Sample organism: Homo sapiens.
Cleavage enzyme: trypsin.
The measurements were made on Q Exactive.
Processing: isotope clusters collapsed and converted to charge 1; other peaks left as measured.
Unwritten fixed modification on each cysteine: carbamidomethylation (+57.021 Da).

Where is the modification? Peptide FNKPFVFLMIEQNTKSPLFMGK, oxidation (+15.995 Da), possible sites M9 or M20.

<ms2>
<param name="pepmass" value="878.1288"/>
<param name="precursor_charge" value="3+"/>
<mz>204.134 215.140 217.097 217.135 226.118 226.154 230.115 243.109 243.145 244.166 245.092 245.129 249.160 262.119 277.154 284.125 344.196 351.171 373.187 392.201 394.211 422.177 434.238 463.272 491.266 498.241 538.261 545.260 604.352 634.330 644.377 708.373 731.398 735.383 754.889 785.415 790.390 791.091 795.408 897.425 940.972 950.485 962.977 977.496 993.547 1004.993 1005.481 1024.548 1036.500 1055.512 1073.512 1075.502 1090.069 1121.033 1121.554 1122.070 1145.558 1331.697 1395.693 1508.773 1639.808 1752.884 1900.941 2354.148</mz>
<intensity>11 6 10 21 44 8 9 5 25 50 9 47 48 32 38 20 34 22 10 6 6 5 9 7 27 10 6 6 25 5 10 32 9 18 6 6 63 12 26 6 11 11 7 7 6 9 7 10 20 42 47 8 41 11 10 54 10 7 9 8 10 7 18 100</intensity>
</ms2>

The site of modification is M20; the peptide is FNKPFVFLMIEQNTKSPLFM[+15.9949]GK. The modification must be on M20, not on M9, to fit y(3) at 351.171, y(6) at 708.373 and y(7) at 795.408.

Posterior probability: 0.99
Marked peaks: y(19)++ (1122.070), int. PFV (344.196), y(6) (708.373), b(2) (262.119), int. PFVF (491.266), y(7) (795.408), int. PFVFL (604.352), y(3) (351.171), int. PFVFLM (735.383), y(20)+++ (791.091), y(16)++ (950.485), y(2) (204.134), y(4) (498.241), b(3)-NH3 (373.187), y(6)-CH4SO (644.377), y(10)-NH3 (1121.554), y(14) (1639.808), y(9) (1024.548), y(12) (1395.693), y(4)-CH4SO (434.238), b(2)-NH3 (245.092), y(13) (1508.773), y(12)-CH4SO (1331.697), y(15) (1752.884), b(8) (993.547), y(13)++ (754.889), int. FLM (392.201), int. FVF (394.211), b(5) (634.330)